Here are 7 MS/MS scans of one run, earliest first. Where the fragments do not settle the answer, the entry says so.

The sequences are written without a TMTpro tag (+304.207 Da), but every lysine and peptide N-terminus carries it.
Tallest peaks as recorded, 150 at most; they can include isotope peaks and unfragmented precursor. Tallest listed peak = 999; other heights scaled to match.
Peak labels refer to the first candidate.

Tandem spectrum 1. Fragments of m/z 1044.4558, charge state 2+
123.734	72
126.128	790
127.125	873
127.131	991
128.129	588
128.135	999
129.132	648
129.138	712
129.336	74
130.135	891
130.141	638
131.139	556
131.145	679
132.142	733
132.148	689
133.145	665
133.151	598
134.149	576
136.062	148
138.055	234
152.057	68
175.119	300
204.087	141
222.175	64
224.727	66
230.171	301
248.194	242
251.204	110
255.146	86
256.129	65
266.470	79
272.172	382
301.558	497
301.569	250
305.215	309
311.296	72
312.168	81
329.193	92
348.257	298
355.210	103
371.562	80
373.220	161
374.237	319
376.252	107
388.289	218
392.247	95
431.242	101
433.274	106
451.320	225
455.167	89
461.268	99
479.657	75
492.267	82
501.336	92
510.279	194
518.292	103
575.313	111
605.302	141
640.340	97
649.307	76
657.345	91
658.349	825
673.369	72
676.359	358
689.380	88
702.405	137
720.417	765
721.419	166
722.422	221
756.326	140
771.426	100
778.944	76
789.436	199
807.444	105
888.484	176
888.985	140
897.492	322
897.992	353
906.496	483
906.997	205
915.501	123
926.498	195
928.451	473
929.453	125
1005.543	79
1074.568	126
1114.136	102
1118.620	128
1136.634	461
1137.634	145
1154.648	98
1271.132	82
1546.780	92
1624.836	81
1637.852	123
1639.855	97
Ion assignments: 175.119 (y1), 272.172 (y2), 373.220 (y3), 510.279 (y4), 720.417 (y6), 392.247 (b1), 255.146 (y2-NH3), 355.210 (y3-H2O), 492.267 (y4-H2O), 702.405 (y6-H2O), 789.436 (y7-H3PO4), 926.498 (y8-H3PO4), 1136.634 (y10-H3PO4), 461.268 (b2-H3PO4), 518.292 (b3-H3PO4), 575.313 (b4-H3PO4), 756.326 (b5-H3PO4), 305.215 (whole tag), 126.128 (tag reporter), 127.125 (tag reporter), 127.131 (tag reporter), 128.129 (tag reporter), 128.135 (tag reporter), 129.132 (tag reporter), 129.138 (tag reporter), 130.135 (tag reporter), 130.141 (tag reporter), 131.139 (tag reporter), 131.145 (tag reporter), 132.142 (tag reporter), 132.148 (tag reporter), 133.145 (tag reporter), 133.151 (tag reporter), 134.149 (tag reporter), 721.419 (y6 13C), 1137.634 (y10-H3PO4 13C)
Putative peptide: SS(ph)GGT(ph)PLHS(ph)PLHTPR
Reliability: 0.80
Other contenders: S(ph)SGGT(ph)PLHS(ph)PLHTPR (0.20)
Protein's organism: Mus musculus

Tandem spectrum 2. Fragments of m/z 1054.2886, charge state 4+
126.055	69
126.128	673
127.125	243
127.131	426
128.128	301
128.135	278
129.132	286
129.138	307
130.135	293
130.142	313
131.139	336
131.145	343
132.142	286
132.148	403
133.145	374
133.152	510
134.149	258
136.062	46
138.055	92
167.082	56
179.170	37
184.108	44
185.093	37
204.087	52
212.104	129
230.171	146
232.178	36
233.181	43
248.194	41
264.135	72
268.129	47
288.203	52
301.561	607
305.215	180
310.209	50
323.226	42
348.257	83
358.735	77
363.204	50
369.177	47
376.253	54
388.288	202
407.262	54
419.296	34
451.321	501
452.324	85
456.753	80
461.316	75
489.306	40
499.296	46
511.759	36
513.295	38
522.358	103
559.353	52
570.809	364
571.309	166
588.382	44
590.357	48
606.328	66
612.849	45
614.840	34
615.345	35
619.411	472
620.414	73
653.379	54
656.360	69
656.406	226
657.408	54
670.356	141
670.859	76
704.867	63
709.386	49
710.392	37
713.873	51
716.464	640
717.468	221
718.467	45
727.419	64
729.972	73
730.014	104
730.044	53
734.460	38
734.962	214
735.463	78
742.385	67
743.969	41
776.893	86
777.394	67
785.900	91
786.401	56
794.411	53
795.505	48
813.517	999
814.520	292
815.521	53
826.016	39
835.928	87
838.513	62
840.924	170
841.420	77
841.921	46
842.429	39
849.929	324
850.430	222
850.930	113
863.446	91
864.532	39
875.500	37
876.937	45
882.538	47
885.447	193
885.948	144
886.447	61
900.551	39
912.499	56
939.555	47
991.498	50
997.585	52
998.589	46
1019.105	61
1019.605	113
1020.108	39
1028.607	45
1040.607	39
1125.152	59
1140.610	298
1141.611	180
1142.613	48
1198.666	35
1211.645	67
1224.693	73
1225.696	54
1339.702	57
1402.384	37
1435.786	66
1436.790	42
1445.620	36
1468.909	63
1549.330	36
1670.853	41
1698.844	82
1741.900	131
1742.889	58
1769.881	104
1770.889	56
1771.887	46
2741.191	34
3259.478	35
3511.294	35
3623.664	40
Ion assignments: 451.321 (y1), 522.358 (y2), 619.411 (y3), 310.209 (y3(2+)), 716.464 (y4), 358.735 (y4(2+)), 813.517 (y5), 407.262 (y5(2+)), 461.316 (b1), 590.357 (b2), 727.419 (b3), 912.499 (b5), 456.753 (b5(2+)), 513.295 (b6(2+)), 1140.610 (b7), 570.809 (b7(2+)), 1211.645 (b8), 606.328 (b8(2+)), 1339.702 (b9), 670.356 (b9(2+)), 713.873 (b10(2+)), 742.385 (b11(2+)), 785.900 (b12(2+)), 1698.844 (b13), 849.929 (b13(2+)), 1769.881 (b14), 885.447 (b14(2+)), 882.538 (y6-H3PO4), 1468.909 (y9-H3PO4), 734.962 (y9-H3PO4(2+)), 704.867 (b10-H2O(2+)), 776.893 (b12-H2O(2+)), 840.924 (b13-H2O(2+)), 876.937 (b14-NH3(2+)), 1670.853 (a13), 1741.900 (a14), 167.082 (PS-H2O internal), 184.108 (PN-CO internal), 185.093 (PS internal), 212.104 (PN internal), 363.204 (PPPA internal), 794.411 (KS(ph)PP internal), 305.215 (whole tag), 126.128 (tag reporter), 127.125 (tag reporter), 127.131 (tag reporter), 128.128 (tag reporter), 128.135 (tag reporter), 129.132 (tag reporter), 129.138 (tag reporter), 130.135 (tag reporter), 130.142 (tag reporter), 131.139 (tag reporter), 131.145 (tag reporter), 132.142 (tag reporter), 132.148 (tag reporter), 133.145 (tag reporter), 133.152 (tag reporter), 134.149 (tag reporter), 452.324 (y1 13C), 571.309 (b7(2+) 13C), 620.414 (y3 13C), 670.859 (b9(2+) 13C), 717.468 (y4 13C), 718.467 (y4 13C2), 735.463 (y9-H3PO4(2+) 13C), 777.394 (b12-H2O(2+) 13C), 786.401 (b12(2+) 13C), 814.520 (y5 13C), 815.521 (y5 13C2), 841.420 (b13-H2O(2+) 13C), 841.921 (b13-H2O(2+) 13C2), 842.429 (b13-H2O(2+) 13C3), 850.430 (b13(2+) 13C), 850.930 (b13(2+) 13C2), 885.948 (b14(2+) 13C), 886.447 (b14(2+) 13C2), 1141.611 (b7 13C), 1142.613 (b7 13C2), 1742.889 (a14 13C), 1770.889 (b14 13C), 1771.887 (b14 13C2)
Putative peptide: REHANIDAQSGSQAPNPSTTIS(ph)PGKS(ph)PPPAK at M+1
Reliability: 0.60
Other contenders: REHANIDAQSGSQAPNPS(ph)TTISPGKS(ph)PPPAK at M+1 (0.10); REHANIDAQSGSQAPNPSTT(ph)ISPGKS(ph)PPPAK at M+1 (0.10); REHANIDAQSGSQAPNPST(ph)TISPGKS(ph)PPPAK at M+1 (0.10)
Protein's organism: Mus musculus

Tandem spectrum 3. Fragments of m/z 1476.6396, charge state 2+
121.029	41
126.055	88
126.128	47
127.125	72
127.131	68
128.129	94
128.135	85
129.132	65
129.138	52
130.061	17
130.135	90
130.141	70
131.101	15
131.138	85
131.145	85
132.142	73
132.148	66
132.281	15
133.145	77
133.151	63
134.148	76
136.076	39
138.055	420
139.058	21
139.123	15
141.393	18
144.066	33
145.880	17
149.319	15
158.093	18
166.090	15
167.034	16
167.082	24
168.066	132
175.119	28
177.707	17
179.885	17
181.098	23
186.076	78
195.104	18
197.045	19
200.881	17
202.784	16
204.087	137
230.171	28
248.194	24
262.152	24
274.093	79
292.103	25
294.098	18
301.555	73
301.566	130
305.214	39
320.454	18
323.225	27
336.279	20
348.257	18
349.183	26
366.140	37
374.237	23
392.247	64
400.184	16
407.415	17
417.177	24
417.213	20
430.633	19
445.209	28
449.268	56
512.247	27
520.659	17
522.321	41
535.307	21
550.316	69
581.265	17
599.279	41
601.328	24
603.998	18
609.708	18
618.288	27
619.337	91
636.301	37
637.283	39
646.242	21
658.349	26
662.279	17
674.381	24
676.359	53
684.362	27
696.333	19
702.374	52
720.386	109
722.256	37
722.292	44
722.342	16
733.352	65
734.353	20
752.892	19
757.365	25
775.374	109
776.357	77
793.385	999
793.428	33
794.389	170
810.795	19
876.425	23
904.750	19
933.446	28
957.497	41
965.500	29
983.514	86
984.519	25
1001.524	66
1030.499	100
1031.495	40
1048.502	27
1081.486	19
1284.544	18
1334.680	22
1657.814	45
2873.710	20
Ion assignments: 175.119 (y1), 262.152 (y2), 349.183 (y3), 512.247 (y4), 599.279 (y5), 696.333 (y6), 793.385 (y7), 392.247 (b1), 449.268 (b2), 550.316 (b3), 158.093 (y1-NH3), 581.265 (y5-H2O), 775.374 (y7-H2O), 776.357 (y7-NH3), 876.425 (y8-H3PO4), 933.446 (y9-H3PO4), 1030.499 (y10-H3PO4), 1657.814 (y17-H3PO4), 619.337 (b4-H2O), 720.386 (b5-H3PO4), 522.321 (a3), 445.209 (PPSY internal), 136.076 (immonium Y), 305.214 (whole tag), 126.128 (tag reporter), 127.125 (tag reporter), 127.131 (tag reporter), 128.129 (tag reporter), 128.135 (tag reporter), 129.132 (tag reporter), 129.138 (tag reporter), 130.135 (tag reporter), 130.141 (tag reporter), 131.138 (tag reporter), 131.145 (tag reporter), 132.142 (tag reporter), 132.148 (tag reporter), 133.145 (tag reporter), 133.151 (tag reporter), 134.148 (tag reporter), 794.389 (y7 13C), 1031.495 (y10-H3PO4 13C)
Putative peptide: SGTST(ph)PT(ph)TPGSTAITPGT(ph)PPSYSSR
Reliability: 0.40
Other contenders: SGTS(ph)TPT(ph)TPGSTAITPGT(ph)PPSYSSR (0.35); SGTST(ph)PT(ph)TPGSTAIT(ph)PGTPPSYSSR (0.05); SGTS(ph)TPT(ph)TPGSTAIT(ph)PGTPPSYSSR (0.05)
Protein's organism: Mus musculus

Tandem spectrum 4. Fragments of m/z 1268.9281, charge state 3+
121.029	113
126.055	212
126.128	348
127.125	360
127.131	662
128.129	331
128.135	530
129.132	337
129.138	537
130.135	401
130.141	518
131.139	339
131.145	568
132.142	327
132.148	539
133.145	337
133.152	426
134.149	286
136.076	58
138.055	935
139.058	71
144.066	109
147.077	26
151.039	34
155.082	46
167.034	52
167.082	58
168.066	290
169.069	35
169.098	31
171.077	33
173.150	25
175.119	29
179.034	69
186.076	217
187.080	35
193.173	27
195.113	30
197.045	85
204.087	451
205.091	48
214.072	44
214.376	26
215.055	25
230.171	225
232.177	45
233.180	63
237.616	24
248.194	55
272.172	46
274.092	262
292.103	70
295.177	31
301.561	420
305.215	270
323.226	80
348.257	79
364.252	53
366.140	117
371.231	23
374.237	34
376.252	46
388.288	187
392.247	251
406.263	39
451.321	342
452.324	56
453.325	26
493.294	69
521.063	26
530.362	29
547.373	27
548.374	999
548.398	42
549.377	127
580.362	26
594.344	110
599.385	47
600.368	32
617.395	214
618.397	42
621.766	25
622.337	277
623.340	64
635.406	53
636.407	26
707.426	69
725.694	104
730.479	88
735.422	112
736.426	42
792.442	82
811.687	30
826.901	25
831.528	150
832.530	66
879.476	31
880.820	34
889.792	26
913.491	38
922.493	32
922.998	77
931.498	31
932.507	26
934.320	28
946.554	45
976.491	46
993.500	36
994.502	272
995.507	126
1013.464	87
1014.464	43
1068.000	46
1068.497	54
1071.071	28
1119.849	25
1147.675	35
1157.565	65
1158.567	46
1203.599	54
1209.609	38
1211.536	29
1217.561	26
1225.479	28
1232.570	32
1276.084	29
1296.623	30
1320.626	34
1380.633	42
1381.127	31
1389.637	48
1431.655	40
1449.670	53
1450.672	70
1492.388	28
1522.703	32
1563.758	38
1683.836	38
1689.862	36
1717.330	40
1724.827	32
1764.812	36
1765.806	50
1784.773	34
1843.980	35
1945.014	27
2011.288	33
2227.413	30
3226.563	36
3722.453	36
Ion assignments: 451.321 (y1), 548.374 (y2), 392.247 (b1), 493.294 (b2), 622.337 (b3), 735.422 (b4), 792.442 (b5), 879.476 (b6), 994.502 (b7), 1157.565 (b8), 1320.626 (b9), 1449.670 (b10), 530.362 (y2-H2O), 617.395 (y3-H3PO4), 730.479 (y4-H3PO4), 831.528 (y5-H3PO4), 946.554 (y6-H3PO4), 931.498 (y15-H3PO4(2+)), 976.491 (b7-H2O), 1431.655 (b10-H2O), 364.252 (a1), 594.344 (a3), 707.426 (a4), 136.076 (immonium Y), 305.215 (whole tag), 126.128 (tag reporter), 127.125 (tag reporter), 127.131 (tag reporter), 128.129 (tag reporter), 128.135 (tag reporter), 129.132 (tag reporter), 129.138 (tag reporter), 130.135 (tag reporter), 130.141 (tag reporter), 131.139 (tag reporter), 131.145 (tag reporter), 132.142 (tag reporter), 132.148 (tag reporter), 133.145 (tag reporter), 133.152 (tag reporter), 134.149 (tag reporter), 452.324 (y1 13C), 453.325 (y1 13C2), 549.377 (y2 13C), 618.397 (y3-H3PO4 13C), 623.340 (b3 13C), 736.426 (b4 13C), 832.530 (y5-H3PO4 13C), 995.507 (b7 13C), 1158.567 (b8 13C), 1450.672 (b10 13C)
Putative peptide: STELGSDYYELS(ph)DSRGSAQESLDTIS(ph)PK at M+1
Reliability: 0.30
Other contenders: STELGSDYYELSDSRGSAQES(ph)LDTIS(ph)PK at M+1 (0.25); STELGSDYYELSDS(ph)RGSAQESLDTIS(ph)PK at M+1 (0.15); STELGSDYYELSDSRGS(ph)AQESLDTIS(ph)PK at M+1 (0.15)
Protein's organism: Mus musculus

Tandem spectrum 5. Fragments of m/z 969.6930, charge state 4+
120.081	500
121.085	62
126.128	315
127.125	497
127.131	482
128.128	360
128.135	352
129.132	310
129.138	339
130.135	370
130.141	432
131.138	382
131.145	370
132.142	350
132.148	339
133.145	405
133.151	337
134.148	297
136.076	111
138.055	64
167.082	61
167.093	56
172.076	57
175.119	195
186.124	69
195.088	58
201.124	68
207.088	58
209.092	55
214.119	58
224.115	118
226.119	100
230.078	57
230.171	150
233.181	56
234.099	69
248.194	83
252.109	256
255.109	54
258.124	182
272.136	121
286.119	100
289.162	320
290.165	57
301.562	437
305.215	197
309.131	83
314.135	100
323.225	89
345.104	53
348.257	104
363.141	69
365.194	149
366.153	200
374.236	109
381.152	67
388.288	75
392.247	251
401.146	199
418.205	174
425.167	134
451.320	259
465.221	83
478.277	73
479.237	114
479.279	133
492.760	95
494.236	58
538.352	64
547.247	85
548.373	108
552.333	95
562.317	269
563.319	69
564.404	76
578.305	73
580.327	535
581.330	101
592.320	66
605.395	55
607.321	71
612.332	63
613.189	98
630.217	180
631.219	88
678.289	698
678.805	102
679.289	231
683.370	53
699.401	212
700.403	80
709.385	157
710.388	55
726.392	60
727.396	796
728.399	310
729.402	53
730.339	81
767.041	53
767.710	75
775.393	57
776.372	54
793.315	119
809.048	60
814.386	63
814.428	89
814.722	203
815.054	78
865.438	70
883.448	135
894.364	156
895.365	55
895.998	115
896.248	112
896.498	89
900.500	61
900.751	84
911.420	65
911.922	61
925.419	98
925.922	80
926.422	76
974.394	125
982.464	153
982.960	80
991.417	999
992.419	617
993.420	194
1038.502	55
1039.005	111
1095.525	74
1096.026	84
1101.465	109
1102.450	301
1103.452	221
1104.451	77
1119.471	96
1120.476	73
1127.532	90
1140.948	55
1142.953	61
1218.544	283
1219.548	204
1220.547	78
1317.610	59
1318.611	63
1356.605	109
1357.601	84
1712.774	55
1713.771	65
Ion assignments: 175.119 (y1), 289.162 (y2), 418.205 (y3), 547.247 (y4), 678.289 (y5), 793.315 (y6), 894.364 (y7), 991.417 (y8), 1119.471 (y9), 1218.544 (y10), 1317.610 (y11), 392.247 (b1), 479.279 (b2), 580.327 (b3), 727.396 (b4), 814.428 (b5), 272.136 (y2-NH3), 974.394 (y8-NH3), 1101.465 (y9-H2O), 1102.450 (y9-NH3), 562.317 (b3-H2O), 709.385 (b4-H2O), 883.448 (b6-H3PO4), 552.333 (a3), 699.401 (a4), 167.093 (GH-CO internal), 186.124 (NV-CO internal), 195.088 (GH internal), 214.119 (NV internal), 224.115 (NH-CO internal), 226.119 (QP internal), 230.078 (DN internal), 252.109 (NH internal), 309.131 (GHN internal), 314.135 (PTD internal), 345.104 (DND internal), 363.141 (ENH-H2O internal), 365.194 (NHL internal), 366.153 (GGHN internal), 381.152 (ENH internal), 478.277 (NHLI internal), 494.236 (IENH internal), 120.081 (immonium F), 305.215 (whole tag), 126.128 (tag reporter), 127.125 (tag reporter), 127.131 (tag reporter), 128.128 (tag reporter), 128.135 (tag reporter), 129.132 (tag reporter), 129.138 (tag reporter), 130.135 (tag reporter), 130.141 (tag reporter), 131.138 (tag reporter), 131.145 (tag reporter), 132.142 (tag reporter), 132.148 (tag reporter), 133.145 (tag reporter), 133.151 (tag reporter), 134.148 (tag reporter), 121.085 (immonium F 13C), 290.165 (y2 13C), 563.319 (b3-H2O 13C), 581.330 (b3 13C), 679.289 (y5 13C), 700.403 (a4 13C), 710.388 (b4-H2O 13C), 728.399 (b4 13C), 729.402 (b4 13C2), 895.365 (y7 13C), 992.419 (y8 13C), 993.420 (y8 13C2), 1103.452 (y9-NH3 13C), 1104.451 (y9-NH3 13C2), 1120.476 (y9 13C), 1219.548 (y10 13C), 1220.547 (y10 13C2), 1318.611 (y11 13C)
Putative peptide: SSTFSS(ph)FDNDIENHLIGGHNVVQPTDMEENR at M+2
Reliability: 0.90
Bond coverage: 16 of 30; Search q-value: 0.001; Protein's organism: Mus musculus

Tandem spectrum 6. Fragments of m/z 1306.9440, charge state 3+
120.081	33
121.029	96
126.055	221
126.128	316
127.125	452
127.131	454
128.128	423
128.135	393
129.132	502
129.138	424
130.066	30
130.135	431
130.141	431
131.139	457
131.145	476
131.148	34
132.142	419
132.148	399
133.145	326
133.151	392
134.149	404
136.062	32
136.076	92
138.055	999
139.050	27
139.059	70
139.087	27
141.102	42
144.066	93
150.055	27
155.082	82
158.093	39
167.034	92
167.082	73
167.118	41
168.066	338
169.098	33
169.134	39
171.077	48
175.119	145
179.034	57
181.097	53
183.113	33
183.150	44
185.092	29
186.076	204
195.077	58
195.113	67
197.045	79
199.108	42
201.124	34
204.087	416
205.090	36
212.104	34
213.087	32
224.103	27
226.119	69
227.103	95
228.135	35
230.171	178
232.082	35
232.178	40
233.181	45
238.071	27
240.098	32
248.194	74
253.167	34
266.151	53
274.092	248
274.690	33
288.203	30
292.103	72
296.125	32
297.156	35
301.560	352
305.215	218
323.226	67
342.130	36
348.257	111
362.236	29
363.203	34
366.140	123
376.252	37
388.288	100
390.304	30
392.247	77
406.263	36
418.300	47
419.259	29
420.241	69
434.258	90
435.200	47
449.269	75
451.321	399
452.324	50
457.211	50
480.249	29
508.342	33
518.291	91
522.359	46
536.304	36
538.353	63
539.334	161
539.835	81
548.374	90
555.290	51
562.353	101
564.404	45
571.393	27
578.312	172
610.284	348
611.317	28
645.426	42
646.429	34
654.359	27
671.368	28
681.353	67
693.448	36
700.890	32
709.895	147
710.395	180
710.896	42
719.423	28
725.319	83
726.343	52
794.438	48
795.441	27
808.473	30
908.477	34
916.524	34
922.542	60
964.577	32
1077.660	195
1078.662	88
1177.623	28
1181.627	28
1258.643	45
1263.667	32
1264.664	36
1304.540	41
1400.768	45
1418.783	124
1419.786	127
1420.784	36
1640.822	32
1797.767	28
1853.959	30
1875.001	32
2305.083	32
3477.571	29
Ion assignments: 451.321 (y1), 564.404 (y2), 693.448 (y3), 808.473 (y4), 964.577 (y5), 1077.660 (y6), 539.334 (y6(2+)), 1418.783 (y9), 709.895 (y9(2+)), 392.247 (b1), 449.269 (b2), 1400.768 (y9-H2O), 700.890 (y9-H2O(2+)), 1853.959 (y13-NH3), 518.291 (b3-H3PO4), 681.353 (b4-H3PO4), 794.438 (b5-H3PO4), 908.477 (b6-H3PO4), 136.076 (immonium Y), 305.215 (whole tag), 126.128 (tag reporter), 127.125 (tag reporter), 127.131 (tag reporter), 128.128 (tag reporter), 128.135 (tag reporter), 129.132 (tag reporter), 129.138 (tag reporter), 130.135 (tag reporter), 130.141 (tag reporter), 131.139 (tag reporter), 131.145 (tag reporter), 131.148 (tag reporter), 132.142 (tag reporter), 132.148 (tag reporter), 133.145 (tag reporter), 133.151 (tag reporter), 134.149 (tag reporter), 452.324 (y1 13C), 539.835 (y6(2+) 13C), 710.395 (y9(2+) 13C), 710.896 (y9(2+) 13C2), 795.441 (b5-H3PO4 13C), 1078.662 (y6 13C), 1419.786 (y9 13C), 1420.784 (y9 13C2)
Putative peptide: SGS(ph)YLNS(ph)SINSAWSEHSLDPEDIRDELK at M+1
Reliability: 0.25
Other contenders: SGS(ph)YLNSSINS(ph)AWSEHSLDPEDIRDELK at M+1 (0.15); SGS(ph)YLNSS(ph)INSAWSEHSLDPEDIRDELK at M+1 (0.15); SGS(ph)YLNSSINSAWS(ph)EHSLDPEDIRDELK at M+1 (0.15)

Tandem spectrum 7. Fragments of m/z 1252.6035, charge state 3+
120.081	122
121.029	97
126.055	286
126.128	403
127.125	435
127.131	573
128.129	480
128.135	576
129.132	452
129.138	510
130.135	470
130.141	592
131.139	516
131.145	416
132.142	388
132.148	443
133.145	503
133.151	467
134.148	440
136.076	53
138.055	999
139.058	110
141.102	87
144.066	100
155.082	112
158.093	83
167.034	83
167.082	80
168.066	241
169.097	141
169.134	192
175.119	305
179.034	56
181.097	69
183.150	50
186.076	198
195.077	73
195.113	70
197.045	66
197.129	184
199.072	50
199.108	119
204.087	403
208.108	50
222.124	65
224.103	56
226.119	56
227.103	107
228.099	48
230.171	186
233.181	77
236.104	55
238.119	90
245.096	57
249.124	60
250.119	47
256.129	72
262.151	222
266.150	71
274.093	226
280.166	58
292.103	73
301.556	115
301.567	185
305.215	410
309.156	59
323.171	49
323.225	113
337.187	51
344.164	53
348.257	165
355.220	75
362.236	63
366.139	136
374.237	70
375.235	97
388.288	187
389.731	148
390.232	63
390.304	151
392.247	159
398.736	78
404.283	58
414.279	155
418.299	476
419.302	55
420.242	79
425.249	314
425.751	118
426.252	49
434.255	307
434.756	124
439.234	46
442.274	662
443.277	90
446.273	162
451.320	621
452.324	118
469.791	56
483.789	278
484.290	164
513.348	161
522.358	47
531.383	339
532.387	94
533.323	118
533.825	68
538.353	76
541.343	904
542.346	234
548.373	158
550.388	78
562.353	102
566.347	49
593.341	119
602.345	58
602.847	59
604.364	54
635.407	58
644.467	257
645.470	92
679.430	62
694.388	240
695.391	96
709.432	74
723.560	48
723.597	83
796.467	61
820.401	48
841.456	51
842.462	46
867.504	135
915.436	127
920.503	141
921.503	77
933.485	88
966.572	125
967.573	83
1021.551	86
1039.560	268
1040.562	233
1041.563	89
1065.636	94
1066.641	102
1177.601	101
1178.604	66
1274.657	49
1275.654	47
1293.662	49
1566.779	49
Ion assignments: 175.119 (y1), 262.151 (y2), 375.235 (y3), 446.273 (y4), 593.341 (y5), 694.388 (y6), 841.456 (y7), 1039.560 (y9), 442.274 (b1), 541.343 (b2), 709.432 (b4), 355.220 (b4(2+)), 796.467 (b5), 398.736 (b5(2+)), 867.504 (b6), 434.255 (b6(2+)), 966.572 (b7), 483.789 (b7(2+)), 1065.636 (b8), 533.323 (b8(2+)), 158.093 (y1-NH3), 1021.551 (y9-H2O), 389.731 (b5-H2O(2+)), 425.249 (b6-H2O(2+)), 414.279 (a1), 513.348 (a2), 238.119 (PAS-H2O internal), 256.129 (PAS internal), 120.081 (immonium F), 305.215 (whole tag), 126.128 (tag reporter), 127.125 (tag reporter), 127.131 (tag reporter), 128.129 (tag reporter), 128.135 (tag reporter), 129.132 (tag reporter), 129.138 (tag reporter), 130.135 (tag reporter), 130.141 (tag reporter), 131.139 (tag reporter), 131.145 (tag reporter), 132.142 (tag reporter), 132.148 (tag reporter), 133.145 (tag reporter), 133.151 (tag reporter), 134.148 (tag reporter), 390.232 (b5-H2O(2+) 13C), 425.751 (b6-H2O(2+) 13C), 426.252 (b6-H2O(2+) 13C2), 434.756 (b6(2+) 13C), 443.277 (b1 13C), 484.290 (b7(2+) 13C), 533.825 (b8(2+) 13C), 542.346 (b2 13C), 695.391 (y6 13C), 842.462 (y7 13C), 967.573 (b7 13C), 1040.562 (y9 13C), 1041.563 (y9 13C2), 1066.641 (b8 13C)
Putative peptide: HVPASAVVSSAM(ox)NSAPVLGTS(ph)PSS(ph)PTFTFALSR at M+2
Reliability: 0.20
Other contenders: HVPASAVVSSAM(ox)NSAPVLGTSPS(ph)S(ph)PTFTFALSR at M+2 (0.10); HVPASAVVSSAM(ox)NS(ph)APVLGTSPSS(ph)PTFTFALSR at M+2 (0.10); HVPASAVVSS(ph)AM(ox)NSAPVLGTSPSS(ph)PTFTFALSR at M+2 (0.05)

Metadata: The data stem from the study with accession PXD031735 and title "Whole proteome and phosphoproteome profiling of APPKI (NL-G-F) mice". Organism(s): Mus musculus. The sample: material: brain. The digestion used trypsin. The spectra come from Q Exactive HF, and fragmentation was by HCD.